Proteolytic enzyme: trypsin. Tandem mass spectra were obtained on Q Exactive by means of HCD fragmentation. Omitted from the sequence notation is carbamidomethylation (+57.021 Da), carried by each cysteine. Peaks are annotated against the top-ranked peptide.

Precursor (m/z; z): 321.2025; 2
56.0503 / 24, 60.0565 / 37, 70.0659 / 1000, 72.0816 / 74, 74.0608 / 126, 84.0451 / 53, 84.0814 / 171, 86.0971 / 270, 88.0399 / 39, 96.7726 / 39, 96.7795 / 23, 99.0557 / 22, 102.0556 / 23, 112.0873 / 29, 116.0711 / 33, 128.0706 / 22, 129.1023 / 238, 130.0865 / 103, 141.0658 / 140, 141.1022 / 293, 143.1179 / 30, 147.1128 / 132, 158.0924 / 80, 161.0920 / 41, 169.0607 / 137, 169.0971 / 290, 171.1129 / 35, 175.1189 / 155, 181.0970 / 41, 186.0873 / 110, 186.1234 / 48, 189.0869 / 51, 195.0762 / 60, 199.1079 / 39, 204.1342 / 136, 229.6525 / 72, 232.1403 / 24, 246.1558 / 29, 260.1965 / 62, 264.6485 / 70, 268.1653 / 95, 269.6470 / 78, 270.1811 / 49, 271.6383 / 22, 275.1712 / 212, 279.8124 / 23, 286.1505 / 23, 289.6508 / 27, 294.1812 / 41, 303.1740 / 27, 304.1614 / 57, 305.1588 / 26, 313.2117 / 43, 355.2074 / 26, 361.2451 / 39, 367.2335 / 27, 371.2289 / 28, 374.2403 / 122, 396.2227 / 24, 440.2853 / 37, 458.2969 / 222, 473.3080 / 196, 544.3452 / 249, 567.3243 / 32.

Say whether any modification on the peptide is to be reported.
Negative.

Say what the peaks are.
y1 +K: 147.1128
y2 +G: 204.1342
y3 +A: 275.1712
y4 +V: 374.2403
y5 +V: 473.3080
y6 +A: 544.3452
b2 +PA: 169.0971
b3 +V: 268.1653
b4 +V: 367.2335
y1-H2O: 129.1023
y1-NH3: 130.0865
y2-H2O: 186.1234
a2: 141.1022
int. AV-CO: 143.1179
int. AV: 171.1129
int. AVV: 270.1811
imm. P: 70.0659
imm. V: 72.0816
imm. K-NH3: 84.0814

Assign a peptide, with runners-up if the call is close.
PAVVAGK
ID confidence: 99%
Other possibilities: -

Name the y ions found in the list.
y1, y2, y3, y4, y5 and y6.

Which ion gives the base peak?
m/z 70.0659 = imm. P; the immonium ion of proline.

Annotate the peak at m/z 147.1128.
The ion y1 gives the peak at m/z 147.1128; it corresponds to the last residue (K), charge 1+.